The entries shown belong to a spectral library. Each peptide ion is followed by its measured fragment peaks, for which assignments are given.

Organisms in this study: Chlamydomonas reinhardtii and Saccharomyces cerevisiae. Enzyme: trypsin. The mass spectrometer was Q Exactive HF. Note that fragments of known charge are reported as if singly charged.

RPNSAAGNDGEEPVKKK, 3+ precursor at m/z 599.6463
535.231 <100> <b(11)++>
129.102 <76> <y(1)-H2O+>
883.406 <66> <b(9)+>
597.311 <52> <b(6)+>
223.869 <48>
654.330 <36> <b(7)+>
175.120 <32>
940.426 <29> <b(10)+>
147.113 <28> <y(1)+>
460.200 <27>
526.270 <27> <b(5)+>
768.388 <26> <b(8)+>
159.100 <26>
728.473 <25> <y(6)+>
403.303 <23> <y(3)+>
1069.466 <22> <b(11)+>
325.221 <22> <internal PVK>
257.198 <20> <y(2)-H2O+>
914.533 <17> <y(8)+>
130.086 <16> <y(1)-NH3+>
275.206 <16> <y(2)+>
553.232 <15>
300.216 <15> <y(5)++>
136.076 <13>
1198.500 <13> <b(12)+>
355.732 <12> <y(6)-H2O++>
581.228 <11>
581.404 <10>
1118.211 <10>
534.233 <10>
172.072 <9> <internal GN>
851.617 <9>
270.118 <8>
265.121 <7>
P(correct): 99%

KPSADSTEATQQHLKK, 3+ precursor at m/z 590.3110
129.103 <100> <y(1)-H2O+>
1640.831 <84> <y(15)+>
245.077 <48>
592.267 <46>
572.303 <37>
766.332 <33>
175.120 <29>
147.113 <28> <y(1)+>
371.157 <28> <internal PSAD>
326.135 <28>
837.360 <27>
135.048 <26>
130.086 <25> <y(1)-NH3+>
275.209 <25> <y(2)+>
953.551 <25> <y(8)+>
816.374 <24> <b(8)+>
882.509 <23> <y(7)+>
226.155 <18> <b(2)+>
224.675 <18>
525.348 <17> <y(4)+>
887.410 <17> <b(9)+>
781.475 <16> <y(6)+>
653.411 <16> <y(5)+>
505.238 <15>
344.146 <13>
687.327 <13> <b(7)+>
185.094 <13>
157.061 <13>
227.066 <13>
298.142 <13>
418.201 <13>
143.082 <13>
643.313 <12>
1082.589 <12> <y(9)+>
691.312 <11> <b(13)++>
129.065 <11>
427.703 <11>
226.120 <11>
600.237 <11>
764.448 <11> <y(6)-NH3+>
954.571 <10>
210.028 <10>
568.271 <10> <b(6)-H2O+>
134.994 <10>
581.233 <10>
576.257 <9>
428.720 <9>
159.077 <9>
462.206 <9>
772.397 <9> <y(14)++>
147.077 <8>
231.099 <8>
217.083 <7>
677.345 <7>
584.638 <7> <p-NH3+++>
199.072 <7>
238.119 <7> <internal PSA-H2O>
477.279 <7> <y(8)++>
652.297 <6>
732.333 <6>
157.098 <6> <b(3)++>
483.080 <6>
556.252 <6>
256.131 <6> <internal PSA>
P(correct): 99%

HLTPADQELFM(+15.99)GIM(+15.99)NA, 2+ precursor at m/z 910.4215
210.026 <100>
178.053 <65>
485.282 <51>
847.445 <40>
351.132 <36> <y(3)+>
134.993 <33>
776.410 <29>
689.374 <24>
1005.494 <23> <b(9)+>
1152.561 <22> <b(10)+>
129.102 <21>
892.414 <21> <b(8)+>
175.119 <20>
251.151 <20> <b(2)+>
777.399 <16>
921.503 <16>
918.475 <14>
352.195 <13> <b(3)+>
262.086 <12>
334.106 <12> <y(3)-NH3+>
153.004 <11>
136.076 <11>
1356.637 <11> <b(12)+>
318.146 <11> <internal M(+15.99)GI>
263.070 <11>
160.043 <11>
147.113 <10>
290.161 <10>
1373.592 <10>
203.021 <10>
205.036 <10>
1235.609 <10> <b(11)-CH4SO+>
355.236 <9>
632.354 <9>
201.124 <8>
1452.664 <7> <b(13)-NH3+>
1299.615 <7> <b(11)+>
223.048 <7>
271.140 <7>
635.312 <7> <b(6)+>
341.182 <7>
130.087 <7>
176.021 <7>
586.333 <6>
187.072 <6> <y(2)-NH3+>
173.129 <6>
650.306 <6> <b(11)++>
1280.566 <6>
465.187 <6>
204.098 <6> <y(2)+>
150.988 <6>
223.155 <6> <a(2)+>
212.021 <6>
987.481 <6> <b(9)-H2O+>
260.038 <6>
185.165 <5>
617.287 <5>
242.152 <5>
1006.482 <5>
864.438 <5>
187.108 <5>
262.056 <5>
237.007 <4>
215.139 <4>
P(correct): 99%

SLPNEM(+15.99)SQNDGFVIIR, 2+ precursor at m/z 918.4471
509.286 <100>
210.025 <62>
175.119 <51> <y(1)+>
485.285 <50>
776.403 <49>
818.401 <48> <y(14)++>
219.150 <47>
199.181 <45>
178.054 <43>
656.356 <39>
1185.662 <35>
1160.600 <34>
704.447 <34> <y(6)+>
818.892 <34>
244.094 <32>
129.103 <31>
956.490 <30>
1148.600 <27> <y(10)+>
227.177 <27>
134.993 <27>
212.103 <26>
341.144 <26> <internal PNE>
933.517 <25> <y(8)+>
401.288 <25> <y(3)+>
247.144 <24>
689.371 <24>
1571.784 <24> <y(14)-CH4SO+>
284.172 <23>
1274.621 <23>
1085.491 <23>
288.204 <23> <y(2)+>
847.439 <22>
1618.762 <22> <y(14)-NH3+>
147.113 <22>
848.432 <21>
884.460 <19>
950.534 <19>
173.130 <18> <a(2)+>
955.501 <18>
862.375 <14>
755.422 <14>
136.076 <13>
201.125 <12> <b(2)+>
315.130 <12>
1061.566 <11> <y(9)+>
1460.701 <10>
216.099 <10>
130.087 <10>
341.220 <10>
468.256 <10>
228.135 <10>
901.416 <9>
1346.677 <9>
226.084 <9>
491.272 <9>
825.408 <9>
758.454 <9>
266.161 <8>
488.182 <8> <internal PNEM(+15.99)>
1295.633 <8> <y(11)+>
820.491 <8>
356.223 <8>
909.449 <8> <p-H2O++>
1360.674 <8>
P(correct): 99%